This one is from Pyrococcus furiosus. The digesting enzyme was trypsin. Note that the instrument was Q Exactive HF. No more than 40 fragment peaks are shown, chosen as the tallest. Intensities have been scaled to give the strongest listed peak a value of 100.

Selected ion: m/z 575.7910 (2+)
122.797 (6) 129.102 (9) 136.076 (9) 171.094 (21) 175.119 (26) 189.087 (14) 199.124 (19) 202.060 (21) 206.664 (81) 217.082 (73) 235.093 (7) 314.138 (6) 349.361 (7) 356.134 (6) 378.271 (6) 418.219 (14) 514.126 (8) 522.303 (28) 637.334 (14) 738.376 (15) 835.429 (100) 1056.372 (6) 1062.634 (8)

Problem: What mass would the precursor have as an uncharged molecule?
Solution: 1149.567 Da [(m/z − 1.00728) × 2].

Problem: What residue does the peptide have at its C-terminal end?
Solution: Arginine, i.e. R.

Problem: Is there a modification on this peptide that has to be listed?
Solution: No, none to report.

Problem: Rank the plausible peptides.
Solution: TDVPTDYIAR - 99%

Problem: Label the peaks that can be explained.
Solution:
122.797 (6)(?) 129.102 (9)(?) 136.076 (9)(imm. Y) 171.094 (21)(?) 175.119 (26)(y1) 189.087 (14)(a2) 199.124 (19)(?) 202.060 (21)(?) 206.664 (81)(?) 217.082 (73)(b2) 235.093 (7)(?) 314.138 (6)(?) 349.361 (7)(?) 356.134 (6)(?) 378.271 (6)(?) 418.219 (14)(y7 2+) 514.126 (8)(?) 522.303 (28)(y4) 637.334 (14)(y5) 738.376 (15)(y6) 835.429 (100)(y7) 1056.372 (6)(?) 1062.634 (8)(?)

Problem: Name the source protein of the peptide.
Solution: 3-hexulose-6-phosphate synthase (PF0220, Q8U472), residues 395 to 404; it is shared, with other genes numbering 1.

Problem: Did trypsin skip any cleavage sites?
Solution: None were missed.